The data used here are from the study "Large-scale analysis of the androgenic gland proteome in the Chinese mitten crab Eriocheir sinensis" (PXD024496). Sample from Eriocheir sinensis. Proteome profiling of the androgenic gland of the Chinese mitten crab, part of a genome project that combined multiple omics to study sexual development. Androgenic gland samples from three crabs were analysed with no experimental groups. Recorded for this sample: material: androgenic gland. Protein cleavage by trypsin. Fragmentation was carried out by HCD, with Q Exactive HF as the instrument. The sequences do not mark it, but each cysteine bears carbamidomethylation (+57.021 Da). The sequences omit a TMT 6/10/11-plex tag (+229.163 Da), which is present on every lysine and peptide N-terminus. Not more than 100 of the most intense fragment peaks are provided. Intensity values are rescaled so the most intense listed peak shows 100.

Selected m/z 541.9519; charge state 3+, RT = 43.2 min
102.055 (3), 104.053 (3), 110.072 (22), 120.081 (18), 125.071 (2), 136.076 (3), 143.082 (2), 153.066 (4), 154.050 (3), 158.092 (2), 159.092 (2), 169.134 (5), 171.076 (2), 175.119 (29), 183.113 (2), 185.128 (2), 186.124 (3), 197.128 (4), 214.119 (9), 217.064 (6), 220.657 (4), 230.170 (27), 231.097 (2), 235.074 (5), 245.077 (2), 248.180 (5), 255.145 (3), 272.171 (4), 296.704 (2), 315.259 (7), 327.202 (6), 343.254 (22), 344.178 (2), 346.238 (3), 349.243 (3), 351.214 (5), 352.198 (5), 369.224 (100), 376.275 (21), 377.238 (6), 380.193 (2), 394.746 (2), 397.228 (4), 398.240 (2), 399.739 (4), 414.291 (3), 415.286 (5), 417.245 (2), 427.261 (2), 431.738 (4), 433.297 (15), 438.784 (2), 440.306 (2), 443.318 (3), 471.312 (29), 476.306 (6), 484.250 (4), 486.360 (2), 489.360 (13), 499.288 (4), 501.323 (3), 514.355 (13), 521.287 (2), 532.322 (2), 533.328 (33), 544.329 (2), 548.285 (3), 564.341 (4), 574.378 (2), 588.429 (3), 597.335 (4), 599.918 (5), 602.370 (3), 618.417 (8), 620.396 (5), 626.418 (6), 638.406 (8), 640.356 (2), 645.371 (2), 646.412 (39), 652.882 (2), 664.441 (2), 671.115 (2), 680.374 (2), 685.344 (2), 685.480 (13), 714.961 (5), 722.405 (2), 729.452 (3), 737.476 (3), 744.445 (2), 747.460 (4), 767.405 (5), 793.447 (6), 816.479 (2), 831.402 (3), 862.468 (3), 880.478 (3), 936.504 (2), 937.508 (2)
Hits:
#1 FVGLM(ox)SM(ox)IDPPR 99%
Modifications: oxidation on M5 and oxidation on M7; Elemental formula: C69[13C]4H119N16[15N]O20S2; Mass error: -1.5 ppm; Intensity explained: 49%; Backbone bonds with an ion: 11 of 11; Measured neutral mass: 1622.834 Da
Fragment matches: 104.053 (immonium M) | 120.081 (immonium F) | 158.092 (y1-NH3+) | 175.119 (y1+) | 217.064 (internal M(ox)S-H2O) | 230.170 (tag ion) | 235.074 (internal M(ox)S) | 255.145 (y2-NH3+) | 272.171 (y2+) | 349.243 (a1+) | 351.214 (y3-H2O+) | 352.198 (y3-NH3+) | 369.224 (y3+) | 377.238 (b1+) | 476.306 (b2+) | 484.250 (y4+) | 533.328 (b3+) | 597.335 (y5+) | 618.417 (a4+) | 646.412 (b4+) | 680.374 (y6-CH4SO+) | 729.452 (b5-CH4SO+) | 767.405 (y7-CH4SO+) | 793.447 (b5+) | 816.479 (b6-CH4SO+) | 831.402 (y7+) | 862.468 (b6-H2O+) | 880.478 (b6+)